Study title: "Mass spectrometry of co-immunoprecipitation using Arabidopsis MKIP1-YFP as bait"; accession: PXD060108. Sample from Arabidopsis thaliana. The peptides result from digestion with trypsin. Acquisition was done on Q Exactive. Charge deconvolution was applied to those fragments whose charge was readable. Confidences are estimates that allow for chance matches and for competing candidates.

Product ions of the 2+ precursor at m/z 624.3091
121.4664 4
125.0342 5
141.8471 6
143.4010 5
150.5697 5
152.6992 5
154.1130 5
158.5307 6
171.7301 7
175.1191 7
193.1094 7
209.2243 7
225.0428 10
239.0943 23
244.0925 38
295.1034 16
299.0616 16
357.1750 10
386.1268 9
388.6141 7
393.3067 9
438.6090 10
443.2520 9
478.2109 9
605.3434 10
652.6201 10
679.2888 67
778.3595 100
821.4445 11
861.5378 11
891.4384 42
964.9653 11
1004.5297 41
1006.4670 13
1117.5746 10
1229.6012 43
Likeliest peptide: QDIIVSNSEDK, confident
Mods: none
Chemical formula: C51H86N14O22
Theoretical neutral mass: 1246.6041 Da
Cleavages seen: 5 of 10
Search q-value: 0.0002
Order taken from the database: Q1-D2, S6-N7, S8-K11
Annotation:
478.21 → y4
679.29 → y6
778.36 → y7
891.44 → y8
1004.53 → y9
244.09 → b2
357.18 → b3